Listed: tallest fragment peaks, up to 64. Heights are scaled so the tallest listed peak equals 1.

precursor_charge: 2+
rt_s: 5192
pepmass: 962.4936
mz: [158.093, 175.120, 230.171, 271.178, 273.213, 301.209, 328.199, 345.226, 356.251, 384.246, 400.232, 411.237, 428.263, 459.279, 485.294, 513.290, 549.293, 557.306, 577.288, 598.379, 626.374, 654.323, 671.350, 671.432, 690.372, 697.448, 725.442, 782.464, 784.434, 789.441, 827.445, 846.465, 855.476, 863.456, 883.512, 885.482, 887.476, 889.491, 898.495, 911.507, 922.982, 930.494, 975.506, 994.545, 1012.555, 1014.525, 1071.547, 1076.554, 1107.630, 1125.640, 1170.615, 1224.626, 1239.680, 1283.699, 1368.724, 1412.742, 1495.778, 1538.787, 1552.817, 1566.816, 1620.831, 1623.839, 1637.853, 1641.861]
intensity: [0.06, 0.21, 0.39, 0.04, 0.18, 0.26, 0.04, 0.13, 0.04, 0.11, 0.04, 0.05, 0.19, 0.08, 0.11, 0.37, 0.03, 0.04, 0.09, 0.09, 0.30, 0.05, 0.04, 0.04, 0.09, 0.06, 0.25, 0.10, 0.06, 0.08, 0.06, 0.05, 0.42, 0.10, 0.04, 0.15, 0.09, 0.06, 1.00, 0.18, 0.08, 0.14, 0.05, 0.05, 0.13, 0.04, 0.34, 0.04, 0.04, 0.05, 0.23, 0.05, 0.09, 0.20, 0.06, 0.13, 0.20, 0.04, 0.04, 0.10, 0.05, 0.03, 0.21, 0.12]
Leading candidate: (tmt)-AM(ox)ELVGETLNEM(ox)GLR
P(correct): 0.99
Other contenders: -
Mods: a TMT 6/10/11-plex tag on the N-terminus, oxidation on M2 and oxidation on M12 | Elemental formula: C77[13C]4H139N20[15N]O28S2 | Precursor mass error: +4.3 ppm | Matched intensity: 60% | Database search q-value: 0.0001 | Protein's organism: Desulfitobacterium hafniense
Peak annotations: 158.093 -> y1-NH3, 175.120 -> y1, 230.171 -> tag ion, 271.178 -> y2-NH3, 273.213 -> a1, 301.209 -> b1, 328.199 -> y3-NH3, 345.226 -> y3, 384.246 -> b2-CH4SO, 428.263 -> y4-CH4SO, 513.290 -> b3-CH4SO, 549.293 -> a3, 557.306 -> y5-CH4SO, 577.288 -> b3, 626.374 -> b4-CH4SO, 671.350 -> y6-CH4SO, 690.372 -> b4, 725.442 -> b5-CH4SO, 782.464 -> b6-CH4SO, 784.434 -> y7-CH4SO, 789.441 -> b5, 846.465 -> b6, 885.482 -> y8-CH4SO, 911.507 -> b7-CH4SO, 930.494 -> p-CH4SO 2+, 975.506 -> b7, 1012.555 -> b8-CH4SO, 1014.525 -> y9-CH4SO, 1071.547 -> y10-CH4SO, 1076.554 -> b8, 1125.640 -> b9-CH4SO, 1170.615 -> y11-CH4SO, 1239.680 -> b10-CH4SO, 1283.699 -> y12-CH4SO, 1368.724 -> b11-CH4SO, 1412.742 -> y13-CH4SO

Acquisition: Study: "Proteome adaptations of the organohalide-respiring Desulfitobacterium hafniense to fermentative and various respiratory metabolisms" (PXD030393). The sample was taken from Desulfitobacterium hafniense DCB-2. Sample details: strain: DCB-2; material: cells; extract: OFF-Gel peptide fraction; fraction: 01. The proteins had been digested by trypsin. Mass spectrometer Orbitrap Fusion Lumos, fragmentation HCD.